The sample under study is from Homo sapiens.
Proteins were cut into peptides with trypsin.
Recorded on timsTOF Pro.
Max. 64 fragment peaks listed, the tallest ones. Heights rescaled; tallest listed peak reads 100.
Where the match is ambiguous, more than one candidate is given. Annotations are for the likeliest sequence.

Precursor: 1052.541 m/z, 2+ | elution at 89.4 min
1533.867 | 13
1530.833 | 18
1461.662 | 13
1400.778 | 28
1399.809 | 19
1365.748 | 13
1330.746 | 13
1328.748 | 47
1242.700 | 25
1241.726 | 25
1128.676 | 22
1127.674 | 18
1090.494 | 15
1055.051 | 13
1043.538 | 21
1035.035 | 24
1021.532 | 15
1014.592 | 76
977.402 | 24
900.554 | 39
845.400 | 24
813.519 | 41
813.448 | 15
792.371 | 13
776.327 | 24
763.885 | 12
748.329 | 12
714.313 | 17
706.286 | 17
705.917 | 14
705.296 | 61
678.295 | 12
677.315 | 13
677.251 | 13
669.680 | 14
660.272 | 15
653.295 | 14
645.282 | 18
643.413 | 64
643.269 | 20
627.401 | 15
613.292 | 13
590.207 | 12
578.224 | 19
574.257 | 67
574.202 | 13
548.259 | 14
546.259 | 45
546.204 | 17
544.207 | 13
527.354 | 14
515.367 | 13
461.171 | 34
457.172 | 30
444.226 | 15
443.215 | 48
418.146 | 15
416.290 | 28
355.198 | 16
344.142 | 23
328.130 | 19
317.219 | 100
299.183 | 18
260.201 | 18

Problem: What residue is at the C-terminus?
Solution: K = lysine.

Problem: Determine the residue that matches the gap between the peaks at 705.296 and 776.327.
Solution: That is a gap of 71.031, so it matches alanine (A) (residue mass 71.037).

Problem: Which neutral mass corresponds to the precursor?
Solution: Taking the proton mass 1.00728 off the m/z and then multiplying by 2 gives 2103.067 Da.

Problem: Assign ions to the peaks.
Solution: 317.219: y3; 1014.592: y10; 574.257: b5; 643.413: y6; 705.296: b6; 1328.748: y13; 546.259: a5; 813.519: y8; 900.554: y9; 461.171: b4; 416.290: y4; 1241.726: y12; 776.327: b7; 977.402: b9; 1128.676: y11 isotope; 1043.538: prec-H2O^2; 328.130: b3-H2O; 1399.809: y14; 260.201: y2; 1127.674: y11; 1530.833: y15; 813.448: y16-H2O^2; 1090.494: b10; 1461.662: b14

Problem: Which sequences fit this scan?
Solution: VMDDIMASNLNSAVQVVGLK
How sure: 99%

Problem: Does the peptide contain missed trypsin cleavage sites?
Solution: There are none.

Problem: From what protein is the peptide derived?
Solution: Armadillo repeat-containing X-linked protein 2 (ARMCX2, Q7L311), residues 472 to 491.